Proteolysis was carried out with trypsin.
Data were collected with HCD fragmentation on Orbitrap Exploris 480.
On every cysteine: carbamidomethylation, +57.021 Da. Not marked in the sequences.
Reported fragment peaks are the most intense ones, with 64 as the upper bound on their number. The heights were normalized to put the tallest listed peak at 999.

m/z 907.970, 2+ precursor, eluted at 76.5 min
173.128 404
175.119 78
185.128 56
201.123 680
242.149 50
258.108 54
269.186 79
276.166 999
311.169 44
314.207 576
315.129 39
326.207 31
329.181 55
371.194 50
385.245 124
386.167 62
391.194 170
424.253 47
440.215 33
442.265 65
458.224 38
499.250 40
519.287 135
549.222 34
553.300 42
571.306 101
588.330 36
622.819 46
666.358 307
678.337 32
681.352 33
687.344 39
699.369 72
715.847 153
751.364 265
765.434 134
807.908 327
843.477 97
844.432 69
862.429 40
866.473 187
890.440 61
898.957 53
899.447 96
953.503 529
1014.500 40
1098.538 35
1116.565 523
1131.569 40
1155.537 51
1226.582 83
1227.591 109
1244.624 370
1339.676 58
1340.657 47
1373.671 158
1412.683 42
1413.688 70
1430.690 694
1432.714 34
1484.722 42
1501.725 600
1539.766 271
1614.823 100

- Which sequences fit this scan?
  SIIAGEQYSTVFKDTR
Estimated confidence: almost certain, 99%
Alternatives: none found

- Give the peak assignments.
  {"276.166": "y2", "1430.690": "y12", "201.123": "b2", "1501.725": "y13", "314.207": "b3", "953.503": "y8", "1116.565": "y9", "173.128": "a2", "1244.624": "y10", "807.908": "y14++", "666.358": "y5", "1539.766": "b14", "751.364": "y13++", "866.473": "y7", "391.194": "y3", "1373.671": "y11", "715.847": "y12++", "519.287": "y4", "385.245": "b4", "1227.591": "y10-NH3", "571.306": "b6", "1614.823": "y14", "899.447": "p-NH3++", "175.119": "y1", "699.369": "b7", "1413.688": "y12-H2O M+1", "442.265": "b5", "386.167": "internal AGEQ", "185.128": "internal IA", "258.108": "internal EQ", "898.957": "p-H2O++", "371.194": "internal IAGE", "242.149": "internal IAG", "424.253": "b5-H2O", "622.819": "y10++", "1412.683": "y12-H2O", "553.300": "b6-H2O", "862.429": "b8", "1131.569": "b11-H2O", "315.129": "internal GEQ", "687.344": "y11++", "681.352": "b7-H2O", "678.337": "y11-H2O++"}